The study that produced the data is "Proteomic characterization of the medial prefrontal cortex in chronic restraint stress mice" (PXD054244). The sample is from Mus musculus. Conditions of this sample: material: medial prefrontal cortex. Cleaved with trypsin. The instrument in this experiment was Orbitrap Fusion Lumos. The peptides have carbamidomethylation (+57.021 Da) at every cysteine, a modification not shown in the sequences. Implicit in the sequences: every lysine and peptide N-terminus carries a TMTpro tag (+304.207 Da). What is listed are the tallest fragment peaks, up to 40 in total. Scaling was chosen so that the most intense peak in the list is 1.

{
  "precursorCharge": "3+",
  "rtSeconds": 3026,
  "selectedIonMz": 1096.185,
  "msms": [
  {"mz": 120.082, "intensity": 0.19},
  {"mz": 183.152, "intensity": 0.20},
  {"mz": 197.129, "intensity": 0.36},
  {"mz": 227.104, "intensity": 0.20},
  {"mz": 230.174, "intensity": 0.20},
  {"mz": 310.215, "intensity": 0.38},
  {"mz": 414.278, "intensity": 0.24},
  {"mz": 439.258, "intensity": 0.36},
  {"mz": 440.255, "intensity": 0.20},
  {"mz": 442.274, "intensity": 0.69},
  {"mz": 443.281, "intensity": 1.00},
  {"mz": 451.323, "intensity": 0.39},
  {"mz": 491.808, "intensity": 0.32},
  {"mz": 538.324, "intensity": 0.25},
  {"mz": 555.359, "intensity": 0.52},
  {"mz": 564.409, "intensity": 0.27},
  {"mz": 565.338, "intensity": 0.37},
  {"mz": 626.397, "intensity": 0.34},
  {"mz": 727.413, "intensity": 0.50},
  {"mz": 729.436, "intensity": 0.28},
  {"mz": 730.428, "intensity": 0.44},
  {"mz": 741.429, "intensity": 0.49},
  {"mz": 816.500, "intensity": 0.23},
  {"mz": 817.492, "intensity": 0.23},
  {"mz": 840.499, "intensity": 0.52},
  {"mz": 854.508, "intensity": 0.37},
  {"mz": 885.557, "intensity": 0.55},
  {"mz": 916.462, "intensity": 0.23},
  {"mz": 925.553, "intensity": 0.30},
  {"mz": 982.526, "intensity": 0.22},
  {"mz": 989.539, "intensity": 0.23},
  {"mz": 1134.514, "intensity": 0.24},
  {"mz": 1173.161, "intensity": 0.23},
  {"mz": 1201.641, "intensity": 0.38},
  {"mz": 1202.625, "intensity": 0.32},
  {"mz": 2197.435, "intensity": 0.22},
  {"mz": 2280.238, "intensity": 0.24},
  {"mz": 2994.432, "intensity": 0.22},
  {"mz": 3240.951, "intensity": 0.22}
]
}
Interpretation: RPVLDPFIGYDEDSMDSETSSMTSFR
Estimated probability: 60%
Lower-ranked matches: none found
Precursor neutral mass: 3285.533 Da
Peaks accounted for:
b5	885.557
b5++	443.281
b6++	491.808
b7++	565.338
immonium F	120.082